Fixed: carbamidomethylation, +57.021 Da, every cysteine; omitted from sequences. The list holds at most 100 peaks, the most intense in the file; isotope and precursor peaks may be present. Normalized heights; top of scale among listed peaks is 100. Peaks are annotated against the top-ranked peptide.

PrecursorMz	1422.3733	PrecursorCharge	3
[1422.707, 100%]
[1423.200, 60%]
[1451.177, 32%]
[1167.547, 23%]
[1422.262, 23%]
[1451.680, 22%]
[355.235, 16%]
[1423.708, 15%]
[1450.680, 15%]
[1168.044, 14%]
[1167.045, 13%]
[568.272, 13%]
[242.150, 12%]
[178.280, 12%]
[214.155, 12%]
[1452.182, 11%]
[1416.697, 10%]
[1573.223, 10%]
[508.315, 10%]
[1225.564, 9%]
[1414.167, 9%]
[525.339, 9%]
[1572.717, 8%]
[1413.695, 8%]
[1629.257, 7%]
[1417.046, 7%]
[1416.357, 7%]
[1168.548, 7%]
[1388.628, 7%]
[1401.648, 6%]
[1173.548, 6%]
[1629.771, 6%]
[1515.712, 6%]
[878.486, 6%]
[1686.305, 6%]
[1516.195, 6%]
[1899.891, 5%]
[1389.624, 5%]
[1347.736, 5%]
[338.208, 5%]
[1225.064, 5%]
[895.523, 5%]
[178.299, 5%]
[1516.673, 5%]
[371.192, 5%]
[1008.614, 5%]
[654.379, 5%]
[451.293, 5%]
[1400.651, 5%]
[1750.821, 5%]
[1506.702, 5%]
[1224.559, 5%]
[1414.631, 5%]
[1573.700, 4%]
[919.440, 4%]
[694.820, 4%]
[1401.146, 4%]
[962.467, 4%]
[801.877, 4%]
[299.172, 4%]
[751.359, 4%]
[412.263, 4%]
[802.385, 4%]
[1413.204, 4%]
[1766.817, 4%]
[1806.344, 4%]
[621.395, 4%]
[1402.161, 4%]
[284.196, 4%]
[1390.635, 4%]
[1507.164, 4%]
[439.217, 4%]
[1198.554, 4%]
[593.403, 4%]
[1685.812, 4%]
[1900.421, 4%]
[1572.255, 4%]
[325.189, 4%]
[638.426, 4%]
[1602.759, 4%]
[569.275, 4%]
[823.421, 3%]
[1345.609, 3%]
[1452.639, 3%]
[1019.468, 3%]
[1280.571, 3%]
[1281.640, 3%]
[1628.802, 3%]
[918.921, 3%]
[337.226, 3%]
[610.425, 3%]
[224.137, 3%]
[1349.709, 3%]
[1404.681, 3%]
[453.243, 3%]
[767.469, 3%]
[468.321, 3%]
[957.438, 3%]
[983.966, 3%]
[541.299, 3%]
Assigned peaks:
* 214.155 = a2
* 224.137 = b2-H2O
* 242.150 = b2
* 284.196 = internal LLG
* 299.172 = internal GIQ
* 325.189 = internal PNI
* 337.226 = b3-H2O
* 338.208 = b3-NH3
* 355.235 = b3
* 371.192 = internal IQE
* 439.217 = y3
* 451.293 = b4-NH3
* 468.321 = b4
* 508.315 = b5-NH3
* 525.339 = b5
* 568.272 = y4
* 569.275 = y4 isotope
* 621.395 = b6-NH3
* 638.426 = b6
* 694.820 = y10 2+
* 751.359 = y11 2+
* 801.877 = y12 2+
* 802.385 = y12 2+ isotope
* 823.421 = y6
* 878.486 = b8-NH3
* 895.523 = b8
* 918.921 = y14 2+
* 1008.614 = b9
* 1167.045 = y19 2+
* 1167.547 = y19 2+ isotope
* 1168.044 = y19 2+ 2nd isotope
* 1168.548 = y19 2+ 3rd isotope
* 1224.559 = y20 2+
* 1225.064 = y20 2+ isotope
* 1225.564 = y9
* 1280.571 = y21-NH3 2+
* 1345.609 = y22 2+
* 1347.736 = b12-NH3
* 1388.628 = y10
* 1389.624 = y10 isotope
* 1390.635 = y10 2nd isotope
* 1416.357 = precursor-H2O 3+
* 1416.697 = precursor-H2O 3+ isotope
* 1451.177 = y24 2+
* 1451.680 = y24 2+ isotope
* 1452.182 = y24 2+ 2nd isotope
* 1506.702 = y25-H2O 2+
* 1507.164 = y25-NH3 2+
* 1515.712 = y25 2+
* 1572.717 = y26 2+
* 1573.223 = y26 2+ isotope
* 1602.759 = y12
* 1629.257 = y27 2+
* 1629.771 = y27 2+ isotope
* 1685.812 = y28 2+
* 1686.305 = y28 2+ isotope
Candidate sequences:
1. QILLGIQELLNEPNIQ(deam)DPAQAEAYTIYCQNRVEYEK, 55%
2. QILLGIQELLNEPN(deam)IQDPAQAEAYTIYCQNRVEYEK, 20%
3. QILLGIQELLN(deam)EPNIQDPAQAEAYTIYCQNRVEYEK, 15%
The site of the modification is ambiguous.
Source protein: SUMO-conjugating enzyme UBC9 (Ube2i, P63280)
Residues: 111-146
Measured neutral mass: 4264.098 Da

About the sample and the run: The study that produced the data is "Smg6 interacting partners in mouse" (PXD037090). organism=Mus musculus. Conditions of this sample: material: chromatoid body from testis; genotype: control (Smg6 floxed, Ngn3-Cre negative); extract: DDX4 immunoprecipitation (chromatoid body isolation). The proteins were cleaved with trypsin. Acquisition details: instrument LTQ Orbitrap Elite, fragmentation HCD.